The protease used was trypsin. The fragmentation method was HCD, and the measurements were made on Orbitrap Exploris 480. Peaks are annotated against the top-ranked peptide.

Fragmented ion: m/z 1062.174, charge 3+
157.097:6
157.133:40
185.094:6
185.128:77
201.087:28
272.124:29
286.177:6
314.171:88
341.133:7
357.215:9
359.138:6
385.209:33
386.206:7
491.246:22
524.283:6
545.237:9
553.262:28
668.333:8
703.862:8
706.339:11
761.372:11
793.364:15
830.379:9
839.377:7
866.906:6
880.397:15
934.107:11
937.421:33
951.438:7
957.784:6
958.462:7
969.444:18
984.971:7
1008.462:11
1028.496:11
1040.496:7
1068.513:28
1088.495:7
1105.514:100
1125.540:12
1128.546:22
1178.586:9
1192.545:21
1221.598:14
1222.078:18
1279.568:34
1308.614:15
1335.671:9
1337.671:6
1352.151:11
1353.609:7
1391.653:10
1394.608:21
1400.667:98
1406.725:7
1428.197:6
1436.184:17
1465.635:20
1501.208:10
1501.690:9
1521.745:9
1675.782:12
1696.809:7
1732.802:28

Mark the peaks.
1105.514 y11, 1400.667 y28++, 314.171 b3, 185.128 b2, 157.133 a2, 1279.568 y13, 385.209 b4, 937.421 y9, 272.124 internal AEA, 553.262 y11++, 201.087 internal AE, 1732.802 y18, 491.246 y4, 1128.546 y23++, 1394.608 y14, 1192.545 y12, 1465.635 y15, 1436.184 y29++, 1308.614 y26++, 880.397 y8, 793.364 y7, 1221.598 y25++, 1675.782 y17, 1352.151 y27++, 1028.496 y21++, 1008.462 y10, 706.339 y6, 1391.653 y28-H2O++, 545.237 internal PSC[Propionamide]SV, 357.215 a4, 830.379 b8, 668.333 b13-H2O++, 984.971 y20++, 1040.496 b21++, 1088.495 y11-NH3, 386.206 y3-H2O, 957.784 y29+++, 157.097 internal VG, 286.177 a3, 185.094 internal PS, 866.906 y18++, 359.138 internal PSC[Propionamide]

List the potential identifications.
LAEAPSC[Propionamide]SVSISHVGPIADSSPAGSSSQSQEK
Assignment confidence: fairly confident, 90%